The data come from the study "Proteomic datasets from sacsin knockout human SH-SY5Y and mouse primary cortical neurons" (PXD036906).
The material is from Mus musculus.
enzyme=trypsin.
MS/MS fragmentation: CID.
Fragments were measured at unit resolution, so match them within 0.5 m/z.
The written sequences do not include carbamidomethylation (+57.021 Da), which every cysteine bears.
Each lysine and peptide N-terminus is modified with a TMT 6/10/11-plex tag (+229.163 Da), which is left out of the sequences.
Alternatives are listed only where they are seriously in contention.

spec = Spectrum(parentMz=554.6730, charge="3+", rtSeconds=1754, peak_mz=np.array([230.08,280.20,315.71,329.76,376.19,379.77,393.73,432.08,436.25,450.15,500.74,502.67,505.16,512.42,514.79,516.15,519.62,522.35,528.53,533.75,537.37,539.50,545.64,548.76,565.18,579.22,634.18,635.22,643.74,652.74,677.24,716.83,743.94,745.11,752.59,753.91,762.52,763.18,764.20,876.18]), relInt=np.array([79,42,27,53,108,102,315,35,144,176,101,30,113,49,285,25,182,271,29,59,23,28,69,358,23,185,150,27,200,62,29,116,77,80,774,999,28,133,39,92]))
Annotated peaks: y(1) = 376.19 | y(2) = 505.16 | y(3) = 634.18 | y(4) = 763.18 | y(5) = 876.18 | y(6)(2+) = 502.67 | b(2)(2+) = 329.76 | b(3)(2+) = 393.73 | b(4)(2+) = 450.15 | b(5)(2+) = 514.79 | b(6)(2+) = 579.22 | b(7)(2+) = 643.74 | precursor-H2O(3+) = 548.76 | y(3) 13C = 635.22 | y(4) 13C = 764.20
Sequence: KAQIEEEK
Est. probability: 0.99
Other possibilities: -
Modified residues: only the fixed ones
Calculated mass: 1660.9968 Da
Share of listed intensity explained: 40%
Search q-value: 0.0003
Order not fixed by the main ion series: K1-A2